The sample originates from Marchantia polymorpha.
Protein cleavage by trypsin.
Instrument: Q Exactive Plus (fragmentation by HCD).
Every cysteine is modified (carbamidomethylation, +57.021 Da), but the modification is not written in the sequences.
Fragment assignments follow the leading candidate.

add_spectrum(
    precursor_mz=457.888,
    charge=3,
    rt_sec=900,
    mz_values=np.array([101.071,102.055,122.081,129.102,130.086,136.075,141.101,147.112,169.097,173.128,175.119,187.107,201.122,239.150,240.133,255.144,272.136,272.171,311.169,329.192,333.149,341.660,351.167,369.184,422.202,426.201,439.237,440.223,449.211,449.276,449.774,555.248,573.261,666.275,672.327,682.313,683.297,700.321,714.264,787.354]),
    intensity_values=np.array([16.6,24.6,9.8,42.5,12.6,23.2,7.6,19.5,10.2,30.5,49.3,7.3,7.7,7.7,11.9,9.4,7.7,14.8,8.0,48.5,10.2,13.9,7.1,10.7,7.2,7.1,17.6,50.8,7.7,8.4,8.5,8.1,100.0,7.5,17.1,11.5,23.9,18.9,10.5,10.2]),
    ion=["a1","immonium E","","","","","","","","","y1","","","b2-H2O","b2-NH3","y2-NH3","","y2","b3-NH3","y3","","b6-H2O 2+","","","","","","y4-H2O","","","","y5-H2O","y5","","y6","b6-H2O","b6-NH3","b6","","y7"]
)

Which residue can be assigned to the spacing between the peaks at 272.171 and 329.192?
The residue matching the gap of 57.021 is glycine (G), residue mass 57.021.

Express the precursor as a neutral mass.
From (m/z − 1.00728) × 3 we get 1370.642 Da.

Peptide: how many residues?
Number of residues: 12.

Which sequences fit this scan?
  QKAEQDVDEGPR (0.99)